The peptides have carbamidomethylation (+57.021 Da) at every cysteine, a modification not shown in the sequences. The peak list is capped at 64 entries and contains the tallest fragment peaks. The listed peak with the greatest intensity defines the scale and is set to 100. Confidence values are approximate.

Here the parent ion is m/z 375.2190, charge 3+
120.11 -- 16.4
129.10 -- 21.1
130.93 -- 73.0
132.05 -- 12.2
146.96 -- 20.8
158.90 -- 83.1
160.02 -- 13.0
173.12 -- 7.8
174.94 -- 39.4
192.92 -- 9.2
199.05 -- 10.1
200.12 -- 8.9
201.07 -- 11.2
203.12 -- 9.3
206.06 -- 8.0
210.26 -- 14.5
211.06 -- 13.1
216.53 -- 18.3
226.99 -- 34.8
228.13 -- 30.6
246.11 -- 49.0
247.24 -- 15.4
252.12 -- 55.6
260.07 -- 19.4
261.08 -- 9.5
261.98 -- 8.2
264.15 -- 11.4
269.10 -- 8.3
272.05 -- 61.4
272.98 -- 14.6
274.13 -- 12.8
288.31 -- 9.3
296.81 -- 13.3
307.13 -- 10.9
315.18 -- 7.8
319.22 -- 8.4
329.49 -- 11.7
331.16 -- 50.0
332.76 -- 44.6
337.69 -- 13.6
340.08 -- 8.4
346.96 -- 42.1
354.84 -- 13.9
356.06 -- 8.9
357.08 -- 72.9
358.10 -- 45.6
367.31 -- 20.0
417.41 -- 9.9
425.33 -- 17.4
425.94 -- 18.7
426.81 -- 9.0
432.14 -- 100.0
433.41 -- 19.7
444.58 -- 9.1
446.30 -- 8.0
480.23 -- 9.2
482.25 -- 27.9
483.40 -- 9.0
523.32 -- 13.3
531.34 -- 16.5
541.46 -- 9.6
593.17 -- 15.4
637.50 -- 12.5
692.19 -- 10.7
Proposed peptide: FDKTTVTALK
Confidence: 0.99
Could also be: -
Cleavages seen: 6 of 9; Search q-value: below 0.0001; Order not shown by the fragments: F1-K3
Explained peaks:
y1	146.96
y2	260.07
y3	331.16
y4	432.14
y5	531.34
y7++	367.31
b5	593.17
b6	692.19
b6++	346.96

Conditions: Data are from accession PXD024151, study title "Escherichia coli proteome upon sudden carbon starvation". The biological material was derived from Escherichia coli. Sample details: material: cells. For digestion, trypsin was used. Fragmentation: CID; instrument: LTQ Orbitrap Elite. Expect fragment mass errors of up to 0.5 m/z.